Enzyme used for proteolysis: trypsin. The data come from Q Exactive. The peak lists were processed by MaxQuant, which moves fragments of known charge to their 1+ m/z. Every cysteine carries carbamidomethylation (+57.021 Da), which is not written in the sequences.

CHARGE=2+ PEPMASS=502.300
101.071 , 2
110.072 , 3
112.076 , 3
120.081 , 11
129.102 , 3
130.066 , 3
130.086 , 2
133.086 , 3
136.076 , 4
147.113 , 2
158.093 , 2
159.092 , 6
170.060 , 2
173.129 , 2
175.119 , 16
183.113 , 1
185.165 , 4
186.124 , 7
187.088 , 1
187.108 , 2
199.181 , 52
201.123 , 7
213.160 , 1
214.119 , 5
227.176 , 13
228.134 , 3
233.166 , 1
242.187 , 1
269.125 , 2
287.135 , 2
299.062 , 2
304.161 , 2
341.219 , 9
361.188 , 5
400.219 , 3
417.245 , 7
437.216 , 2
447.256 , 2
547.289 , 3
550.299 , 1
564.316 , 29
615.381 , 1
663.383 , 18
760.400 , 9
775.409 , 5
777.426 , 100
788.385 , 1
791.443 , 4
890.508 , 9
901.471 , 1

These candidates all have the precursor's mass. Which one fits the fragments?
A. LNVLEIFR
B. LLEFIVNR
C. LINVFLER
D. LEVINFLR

Option C: LINVFLER.

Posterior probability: 99%
Labelled peaks:
175.12 y1
304.16 y2
417.25 y3
564.32 y4
663.38 y5
777.43 y6
890.51 y7
227.18 b2
341.22 b3
158.09 y1-NH3
287.14 y2-NH3
400.22 y3-NH3
547.29 y4-NH3
760.40 y6-NH3
199.18 a2
186.12 internal-NV-CO
214.12 internal-NV
228.13 internal-IN
361.19 internal-NVF
120.08 imm(F)